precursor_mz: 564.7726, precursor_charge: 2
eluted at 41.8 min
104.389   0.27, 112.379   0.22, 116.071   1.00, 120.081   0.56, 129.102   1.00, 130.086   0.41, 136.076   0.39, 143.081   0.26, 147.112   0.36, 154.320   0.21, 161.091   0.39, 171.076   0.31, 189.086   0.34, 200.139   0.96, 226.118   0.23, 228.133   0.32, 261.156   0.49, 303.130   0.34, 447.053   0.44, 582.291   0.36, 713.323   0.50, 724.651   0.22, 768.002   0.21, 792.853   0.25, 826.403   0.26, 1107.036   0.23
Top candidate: STNIMSSFNK (99%)
PTMs: none; Formula: C47H77N13O17S; Calculated monoisotopic mass: 1127.5281 Da; Explained intensity: 63%; Bond coverage: 6 of 9; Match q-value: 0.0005; Residues the ladder does not order: S1-T2, S6-F8
Fragment matches:
104.389   0.27 = none, 112.379   0.22 = none, 116.071   1.00 = none, 120.081   0.56 = F immonium, 129.102   1.00 = y1-H2O, 130.086   0.41 = y1-NH3, 136.076   0.39 = none, 143.081   0.26 = none, 147.112   0.36 = y1, 154.320   0.21 = none, 161.091   0.39 = a2, 171.076   0.31 = b2-H2O, 189.086   0.34 = b2, 200.139   0.96 = internal NI-CO, 226.118   0.23 = none, 228.133   0.32 = internal NI, 261.156   0.49 = y2, 303.130   0.34 = b3, 447.053   0.44 = none, 582.291   0.36 = y5, 713.323   0.50 = y6, 724.651   0.22 = none, 768.002   0.21 = none, 792.853   0.25 = none, 826.403   0.26 = y7, 1107.036   0.23 = none

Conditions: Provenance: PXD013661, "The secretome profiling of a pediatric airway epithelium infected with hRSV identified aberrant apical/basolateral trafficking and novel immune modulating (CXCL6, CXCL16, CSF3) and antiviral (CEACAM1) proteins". Source organism: Homo sapiens. Secretome of well-differentiated pediatric bronchial epithelial cultures was profiled after hRSV infection or mock infection. Apical and basolateral secretions were collected at 96 hours post-infection from cultures of three donors and compared by label-free proteomics. Sample details: material: well-differentiated pediatric bronchial epithelial cell culture secretome; time: 96 hours post-infection. Protein cleavage by trypsin. The fragmentation method was HCD, and the measurements were made on Q Exactive.